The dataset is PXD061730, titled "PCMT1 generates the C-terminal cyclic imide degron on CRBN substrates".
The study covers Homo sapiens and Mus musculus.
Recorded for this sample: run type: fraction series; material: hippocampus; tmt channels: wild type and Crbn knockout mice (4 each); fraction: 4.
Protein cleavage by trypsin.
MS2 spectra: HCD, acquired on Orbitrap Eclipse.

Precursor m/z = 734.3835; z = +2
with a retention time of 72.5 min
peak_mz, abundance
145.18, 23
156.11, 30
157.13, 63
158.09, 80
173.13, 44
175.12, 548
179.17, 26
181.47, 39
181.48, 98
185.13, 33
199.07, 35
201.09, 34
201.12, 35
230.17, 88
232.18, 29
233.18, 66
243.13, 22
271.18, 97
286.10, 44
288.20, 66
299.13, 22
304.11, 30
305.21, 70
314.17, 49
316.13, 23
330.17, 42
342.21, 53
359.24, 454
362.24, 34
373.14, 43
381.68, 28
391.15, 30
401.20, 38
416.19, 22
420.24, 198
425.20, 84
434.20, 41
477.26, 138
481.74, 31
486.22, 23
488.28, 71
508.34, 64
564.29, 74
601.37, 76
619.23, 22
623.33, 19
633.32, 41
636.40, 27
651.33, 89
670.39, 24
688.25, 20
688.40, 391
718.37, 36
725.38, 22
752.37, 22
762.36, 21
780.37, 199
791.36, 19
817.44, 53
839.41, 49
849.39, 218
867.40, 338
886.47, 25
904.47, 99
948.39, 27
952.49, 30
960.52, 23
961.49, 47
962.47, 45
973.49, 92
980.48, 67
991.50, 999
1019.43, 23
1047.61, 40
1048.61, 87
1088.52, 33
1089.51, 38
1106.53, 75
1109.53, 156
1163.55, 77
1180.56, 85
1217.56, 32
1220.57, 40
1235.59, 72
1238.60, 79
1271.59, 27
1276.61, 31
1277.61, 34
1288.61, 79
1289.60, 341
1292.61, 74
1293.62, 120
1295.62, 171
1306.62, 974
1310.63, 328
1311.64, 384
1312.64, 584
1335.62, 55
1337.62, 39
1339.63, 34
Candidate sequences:
#1 (+304.21)-GN(+0.98)SSESIEAIR [confident, 99%]
Molecular formula: C54[13C]7H103N15[15N]2O24 | Monoisotopic mass: 1466.7537 Da | Error: -0.9 ppm | Explained intensity: 53% | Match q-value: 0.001 | Neutral mass: 1466.752 Da | Stretches of unproven order: none
Annotation: 157.13 AI-CO internal, 158.09 y1-NH3, 173.13 SI-CO internal, 175.12 y1, 185.13 AI internal, 201.09 EA internal, 201.12 SI internal, 243.13 IE internal, 271.18 y2-NH3, 286.10 SSE-H2O internal, 288.20 y2, 304.11 SSE internal, 305.21 tag ion, 314.17 IEA internal, 330.17 ESI internal, 342.21 y3-NH3, 359.24 y3, 362.24 b1, 391.15 SSES internal, 401.20 SIEA internal, 477.26 b2, 488.28 y4, 564.29 b3, 601.37 y5, 623.33 a4, 633.32 b4-H2O, 651.33 b4, 670.39 y6-H2O, 688.40 y6, 725.38 precursor-H2O^2+, 752.37 a5, 762.36 b5-H2O, 780.37 b5, 817.44 y7, 839.41 a6, 849.39 b6-H2O, 867.40 b6, 886.47 y8-H2O, 904.47 y8, 952.49 a7, 962.47 b7-H2O, 973.49 y9-H2O, 980.48 b7, 991.50 y9, 1088.52 y10-H2O, 1089.51 y10-NH3, 1106.53 y10, 1109.53 b8, 1180.56 b9, 1276.61 b10-NH3, 1277.61 b10-NH3 isotope